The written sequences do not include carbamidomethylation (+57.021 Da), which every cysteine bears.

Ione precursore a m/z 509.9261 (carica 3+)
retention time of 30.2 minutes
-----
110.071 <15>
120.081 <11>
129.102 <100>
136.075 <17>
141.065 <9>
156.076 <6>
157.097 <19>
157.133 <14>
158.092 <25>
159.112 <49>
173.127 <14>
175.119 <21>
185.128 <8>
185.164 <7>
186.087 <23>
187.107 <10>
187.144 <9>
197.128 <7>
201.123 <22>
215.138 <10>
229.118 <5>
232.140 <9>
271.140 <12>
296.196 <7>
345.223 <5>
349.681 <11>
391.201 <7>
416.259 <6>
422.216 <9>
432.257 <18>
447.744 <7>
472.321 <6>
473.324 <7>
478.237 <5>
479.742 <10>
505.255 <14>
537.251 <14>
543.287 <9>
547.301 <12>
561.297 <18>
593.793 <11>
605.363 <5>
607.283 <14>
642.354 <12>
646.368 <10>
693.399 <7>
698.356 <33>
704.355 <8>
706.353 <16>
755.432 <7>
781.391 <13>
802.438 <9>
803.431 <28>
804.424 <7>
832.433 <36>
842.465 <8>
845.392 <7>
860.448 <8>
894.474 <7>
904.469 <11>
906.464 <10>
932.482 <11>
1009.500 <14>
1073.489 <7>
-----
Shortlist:
#1 GVNAIDLM[Oxidation]HESIGR [confident]
PTMs: oxidation on M8
Molecular formula: C63H106N20O22S
Mass error: +3.5 ppm
Share of listed intensity explained: 45%
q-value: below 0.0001
Residues whose order the peaks leave open: G1-V2
Labelled peaks:
-----
110.071 <15> "imm(H)"
120.081 <11> "unassigned"
129.102 <100> "a2"
136.075 <17> "unassigned"
141.065 <9> "unassigned"
156.076 <6> "unassigned"
157.097 <19> "b2"
157.133 <14> "unassigned"
158.092 <25> "y1-NH3"
159.112 <49> "unassigned"
173.127 <14> "unassigned"
175.119 <21> "y1"
185.128 <8> "unassigned"
185.164 <7> "unassigned"
186.087 <23> "unassigned"
187.107 <10> "unassigned"
187.144 <9> "unassigned"
197.128 <7> "unassigned"
201.123 <22> "unassigned"
215.138 <10> "unassigned"
229.118 <5> "unassigned"
232.140 <9> "y2"
271.140 <12> "b3"
296.196 <7> "unassigned"
345.223 <5> "y3"
349.681 <11> "y6^2+"
391.201 <7> "unassigned"
416.259 <6> "unassigned"
422.216 <9> "unassigned"
432.257 <18> "y4"
447.744 <7> "y8-CH4SO^2+"
472.321 <6> "unassigned"
473.324 <7> "unassigned"
478.237 <5> "unassigned"
479.742 <10> "y8^2+"
505.255 <14> "y9-CH4SO^2+"
537.251 <14> "y9^2+"
543.287 <9> "y5-H2O"
547.301 <12> "unassigned"
561.297 <18> "y5"
593.793 <11> "y10^2+"
605.363 <5> "unassigned"
607.283 <14> "unassigned"
642.354 <12> "unassigned"
646.368 <10> "unassigned"
693.399 <7> "unassigned"
698.356 <33> "y6"
704.355 <8> "unassigned"
706.353 <16> "unassigned"
755.432 <7> "unassigned"
781.391 <13> "y7-CH4SO"
802.438 <9> "unassigned"
803.431 <28> "unassigned"
804.424 <7> "unassigned"
832.433 <36> "unassigned"
842.465 <8> "unassigned"
845.392 <7> "y7"
860.448 <8> "unassigned"
894.474 <7> "y8-CH4SO"
904.469 <11> "unassigned"
906.464 <10> "unassigned"
932.482 <11> "unassigned"
1009.500 <14> "y9-CH4SO"
1073.489 <7> "y9"
-----

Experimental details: The proteins underwent trypsin digestion. The instrument was Q Exactive, and the fragmentation method was HCD.